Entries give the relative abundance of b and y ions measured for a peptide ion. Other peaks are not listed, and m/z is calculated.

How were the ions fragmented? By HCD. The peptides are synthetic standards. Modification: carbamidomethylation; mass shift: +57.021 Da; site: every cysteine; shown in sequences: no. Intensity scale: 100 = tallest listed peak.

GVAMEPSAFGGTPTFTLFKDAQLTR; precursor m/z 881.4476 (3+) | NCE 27
• 157.0972:5 <b2>
• 175.1190:2 <y1>
• 228.1343:21 <b3>
• 359.1747:5 <b4>
• 488.2173:10 <b5>
• 588.3464:6 <y5>
• 703.3734:3 <y6>
• 743.3392:2 <b8>
• 769.4223:10 <y13 2+>
• 819.9461:2 <y14 2+>
• 831.4683:3 <y7>
• 848.4568:5 <y15 2+>
• 876.9676:23 <y16 2+>
• 890.4077:2 <b9>
• 950.5018:21 <y17 2+>
• 978.5367:4 <y8>
• 986.0204:8 <y18 2+>
• 1029.5364:7 <y19 2+>
• 1078.0627:100 <y20 2+>
• 1091.6207:2 <y9>
• 1142.5841:9 <y21 2+>
• 1192.6685:2 <y10>
• 1208.1042:4 <y22 2+>
• 1243.6228:1 <y23 2+>
• 1537.8373:10 <y13>
• 1752.9279:2 <y16>

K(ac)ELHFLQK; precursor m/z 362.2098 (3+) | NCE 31
• 147.1128:75 <y1>
• 268.1656:6 <y4 2+>
• 275.1714:45 <y2>
• 275.6528:31 <b4 2+>
• 300.1554:69 <b2>
• 336.6950:100 <y5 2+>
• 349.1870:18 <b5 2+>
• 388.2554:70 <y3>
• 393.2371:22 <y6 2+>
• 405.7291:1 <b6 2+>
• 413.2395:49 <b3>
• 457.7584:11 <y7 2+>
• 535.3239:80 <y4>
• 550.2984:93 <b4>
• 672.3828:31 <y5>
• 697.3668:35 <b5>
• 785.4669:4 <y6>
• 810.4509:7 <b6>

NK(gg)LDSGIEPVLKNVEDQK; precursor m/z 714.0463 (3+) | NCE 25
• 147.1128:7 <y1>
• 275.1714:19 <y2>
• 357.1881:45 <b2>
• 390.1983:8 <y3>
• 470.2722:23 <b3>
• 487.2693:5 <y8 2+>
• 585.3299:30 <y10 2+>
• 640.8459:5 <b11 2+>
• 649.8512:4 <y11 2+>
• 729.3526:5 <b6>
• 732.3522:8 <y6>
• 734.9039:9 <y13 2+>
• 778.4199:21 <y14 2+>
• 835.9334:72 <y15 2+>
• 842.4366:9 <b7>
• 860.4472:10 <y7>
• 875.9703:3 <b15 2+>
• 892.4755:100 <y16 2+>
• 933.4838:12 <b16 2+>
• 971.4792:15 <b8>
• 973.5313:13 <y8>
• 1072.5997:3 <y9>
• 1167.6005:4 <b10>
• 1169.6525:19 <y10>
• 1280.6844:4 <b11>

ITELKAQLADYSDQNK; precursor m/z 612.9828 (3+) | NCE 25
• 147.1128:3 <y1>
• 215.1390:37 <b2>
• 261.1557:3 <y2>
• 344.1816:2 <b3>
• 377.6719:6 <y6 2+>
• 389.2143:2 <y3>
• 392.7318:5 <b7 2+>
• 435.1854:3 <y7 2+>
• 449.2738:6 <b8 2+>
• 457.2657:6 <b4>
• 484.7924:2 <b9 2+>
• 504.2412:7 <y4>
• 542.3058:10 <b10 2+>
• 591.2733:35 <y5>
• 656.3978:2 <b6>
• 690.8413:11 <y12 2+>
• 747.3834:24 <y13 2+>
• 754.3366:19 <y6>
• 784.4564:13 <b7>
• 811.9047:94 <y14 2+>
• 862.4285:100 <y15 2+>
• 869.3635:40 <y7>
• 897.5404:11 <b8>
• 940.4007:20 <y8>
• 1053.4847:3 <y9>
• 1083.6045:7 <b10>
• 1252.5804:6 <y11>

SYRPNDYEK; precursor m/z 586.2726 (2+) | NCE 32
• 147.1128:44 <y1>
• 251.1026:4 <b2>
• 276.1554:12 <y2>
• 367.1668:8 <b6 2+>
• 407.2037:16 <b3>
• 439.2187:28 <y3>
• 448.6985:4 <b7 2+>
• 618.2994:4 <b5>
• 733.3264:100 <b6>
• 765.3414:12 <y6>
• 896.3897:40 <b7>
• 1025.4323:60 <b8>

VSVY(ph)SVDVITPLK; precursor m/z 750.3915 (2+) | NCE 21
• 147.1128:4 <y1>
• 187.1077:7 <b2>
• 286.1761:4 <b3>
• 357.2496:35 <y3>
• 458.2973:54 <y4>
• 529.2058:17 <b4>
• 571.3813:26 <y5>
• 616.2378:2 <b5>
• 657.3412:100 <y11 2+>
• 670.4498:10 <y6>
• 700.8573:42 <y12 2+>
• 715.3062:7 <b6>
• 785.4767:25 <y7>
• 830.3332:11 <b7>
• 884.5452:7 <y8>
• 929.4016:12 <b8>
• 971.5771:20 <y9>
• 1042.4856:23 <b9>
• 1143.5333:10 <b10>
• 1214.6068:38 <y10>
• 1313.6753:6 <y11>

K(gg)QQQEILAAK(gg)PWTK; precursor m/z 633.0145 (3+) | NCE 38
• 147.1128:17 <y1>
• 248.1605:14 <y2>
• 371.2037:11 <b2>
• 378.6854:7 <b5 2+>
• 434.2398:14 <y3>
• 499.2623:9 <b3>
• 531.2925:100 <y4>
• 627.3209:20 <b4>
• 756.3635:35 <b5>
• 773.4304:13 <y5>
• 844.4676:9 <y6>
• 869.4476:14 <b6>
• 915.5047:27 <y7>
• 1028.5887:15 <y8>

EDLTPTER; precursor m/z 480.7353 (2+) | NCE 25
• 175.1190:2 <y1>
• 245.0768:12 <b2>
• 251.6346:13 <y4 2+>
• 302.1585:6 <y5 2+>
• 358.1609:5 <b3>
• 405.2092:2 <y3>
• 459.2086:4 <b4>
• 502.2620:100 <y4>
• 603.3097:22 <y5>
• 716.3937:12 <y6>
• 831.4207:2 <y7>

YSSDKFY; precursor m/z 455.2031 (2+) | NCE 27
• 182.0812:62 <y1>
• 251.1026:63 <b2>
• 329.1496:9 <y2>
• 330.1554:2 <y5 2+>
• 364.6661:2 <b6 2+>
• 373.6714:2 <y6 2+>
• 453.1616:2 <b4>
• 457.2445:9 <y3>
• 572.2715:10 <y4>
• 659.3035:100 <y5>
• 728.3250:24 <b6>
• 746.3356:94 <y6>